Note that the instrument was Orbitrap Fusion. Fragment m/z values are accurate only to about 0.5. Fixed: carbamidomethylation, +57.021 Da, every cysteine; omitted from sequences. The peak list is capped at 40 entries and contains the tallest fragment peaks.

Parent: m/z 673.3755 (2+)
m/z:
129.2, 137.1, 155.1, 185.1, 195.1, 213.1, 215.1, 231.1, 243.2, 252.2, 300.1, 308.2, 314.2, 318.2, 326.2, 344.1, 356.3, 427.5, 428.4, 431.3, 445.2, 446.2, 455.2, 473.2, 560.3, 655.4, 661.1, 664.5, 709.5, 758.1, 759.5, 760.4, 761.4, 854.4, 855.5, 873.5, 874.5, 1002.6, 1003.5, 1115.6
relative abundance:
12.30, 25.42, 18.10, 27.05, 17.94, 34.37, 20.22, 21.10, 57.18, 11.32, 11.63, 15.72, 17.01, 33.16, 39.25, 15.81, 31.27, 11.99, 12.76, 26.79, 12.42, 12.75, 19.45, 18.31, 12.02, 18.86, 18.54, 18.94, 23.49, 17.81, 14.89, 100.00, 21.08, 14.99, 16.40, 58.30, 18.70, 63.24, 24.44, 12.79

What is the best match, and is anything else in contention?
1) ETIELSPTGR(+10)PK(+8) | confident

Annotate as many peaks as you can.
y1-H2O at 137.1 | y1 at 155.1 | b2-H2O at 213.1 | b2 at 231.1 | y2 at 252.2 | b3-H2O at 326.2 | b3 at 344.1 | y8-H2O 2+ at 428.4 | a4 at 445.2 | b4-H2O at 455.2 | b4 at 473.2 | y6-H2O or b6-H2O at 655.4 | parent-H2O 2+ at 664.5 | y7 at 760.4 | y7 13C at 761.4 | y8-H2O at 855.5 | y8 at 873.5 | y8 13C at 874.5 | y9 at 1002.6 | y9 13C at 1003.5 | y10 at 1115.6

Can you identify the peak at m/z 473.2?
The identity of the m/z 473.2 peak is b4: the first 4 residues (ETIE), charge 1+.